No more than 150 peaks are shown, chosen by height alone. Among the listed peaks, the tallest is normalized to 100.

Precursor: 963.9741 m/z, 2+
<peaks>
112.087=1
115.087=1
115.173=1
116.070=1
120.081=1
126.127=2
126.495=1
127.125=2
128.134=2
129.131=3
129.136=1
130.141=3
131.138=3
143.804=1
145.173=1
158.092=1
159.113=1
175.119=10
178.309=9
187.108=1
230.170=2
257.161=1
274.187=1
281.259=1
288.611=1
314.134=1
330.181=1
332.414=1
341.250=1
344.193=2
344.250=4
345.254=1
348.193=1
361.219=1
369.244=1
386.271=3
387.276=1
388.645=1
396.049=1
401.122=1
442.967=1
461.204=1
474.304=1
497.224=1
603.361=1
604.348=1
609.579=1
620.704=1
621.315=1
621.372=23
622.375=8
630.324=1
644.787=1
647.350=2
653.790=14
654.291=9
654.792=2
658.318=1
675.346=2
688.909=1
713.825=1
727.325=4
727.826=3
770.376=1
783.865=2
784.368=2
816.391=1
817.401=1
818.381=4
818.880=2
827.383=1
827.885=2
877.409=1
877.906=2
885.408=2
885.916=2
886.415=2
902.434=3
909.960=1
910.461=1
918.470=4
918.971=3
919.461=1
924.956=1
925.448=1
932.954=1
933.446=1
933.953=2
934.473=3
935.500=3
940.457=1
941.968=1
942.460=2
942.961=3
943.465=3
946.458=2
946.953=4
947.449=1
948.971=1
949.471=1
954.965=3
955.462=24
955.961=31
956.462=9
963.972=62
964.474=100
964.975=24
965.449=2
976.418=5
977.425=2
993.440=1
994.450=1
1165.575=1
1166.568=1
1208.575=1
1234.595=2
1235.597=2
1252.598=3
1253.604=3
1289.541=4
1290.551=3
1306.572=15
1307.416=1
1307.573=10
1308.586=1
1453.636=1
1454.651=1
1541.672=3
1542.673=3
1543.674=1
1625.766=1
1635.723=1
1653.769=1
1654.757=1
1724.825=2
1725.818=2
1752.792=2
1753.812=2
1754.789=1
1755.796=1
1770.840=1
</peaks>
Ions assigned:
y1 +R 175.119
y2 +V 274.187
y3 +S 361.219
y4 +L 474.304
y5 +F 621.372
y10 1165.575
y11 +S 1252.598
y13 +C[Carbamidomethyl]E 1541.672
b1 +[TMT6plex]-R 386.271
b3 +C[Carbamidomethyl]E 675.346
b6 +SAC[Carbamidomethyl] 993.440
b9 +PTD 1306.572
b9++ 653.790
b10 +F 1453.636
b10++ 727.325
b11++ +L 783.865
b12 +S 1653.769
b12++ 827.383
y1-NH3 158.092
y2-NH3 257.161
y3-NH3 344.193
y5-H2O 603.361
y5-NH3 604.348
y11-H2O 1234.595
b3-NH3 658.318
b5-NH3 816.391
b6-NH3 976.418
b9-NH3 1289.541
b9-H2O++ 644.787
b12-H2O++ 818.381
a3 647.350
a6 965.449
a12 1625.766
p-H2O++ 954.965
p-NH3++ 955.462
p++ 963.972
internal SV-CO 159.113
internal SV 187.108
internal PTD 314.134
internal FLS-H2O 330.181
internal FLS 348.193
internal PTDF 461.204
Imm-R-NH3 112.087
Imm-F 120.081
whole tag 230.170
tag reporter 126.127
tag reporter 127.125
tag reporter 128.134
tag reporter 129.131
tag reporter 129.136
tag reporter 130.141
tag reporter 131.138
b1 13C 387.276
y5 13C 622.375
b9++ 13C 654.291
b9++ 13C2 654.792
b10++ 13C 727.826
b11++ 13C 784.368
b5-NH3 13C 817.401
b12-H2O++ 13C 818.880
b12++ 13C 827.885
p-NH3++ 13C 955.961
p-NH3++ 13C2 956.462
p++ 13C 964.474
p++ 13C2 964.975
b6-NH3 13C 977.425
y11-H2O 13C 1235.597
y11 13C 1253.604
b9-NH3 13C 1290.551
b9 13C 1307.573
b9 13C2 1308.586
b10 13C 1454.651
y13 13C 1542.673
y13 13C2 1543.674
Proposed peptide: [TMT6plex]-RC[Carbamidomethyl]ESAC[Carbamidomethyl]PTDFLSVR [very high]
Mods: a TMT 6/10/11-plex tag on the N-terminus, carbamidomethylation on C2 and carbamidomethylation on C6; Molecular formula: C77[13C]4H132N23[15N]O26S2; Monoisotopic mass: 1925.9291 Da; Precursor mass error: +2.4 ppm; Explained intensity: 81%; Bonds covered: 9 of 13; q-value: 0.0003; From protein: Photosystem I iron-sulfur center (psaC, P62090); Position in protein: 53-66; Organism: Arabidopsis thaliana; Observed mass: 1925.934 Da; Order not shown by the fragments: C2-E3, A5-C6, P7-D9

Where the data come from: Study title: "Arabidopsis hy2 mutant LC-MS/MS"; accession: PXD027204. The biological material was derived from Arabidopsis thaliana. Enzyme used for proteolysis: trypsin. The instrument was Orbitrap Fusion Lumos, and the fragmentation method was HCD.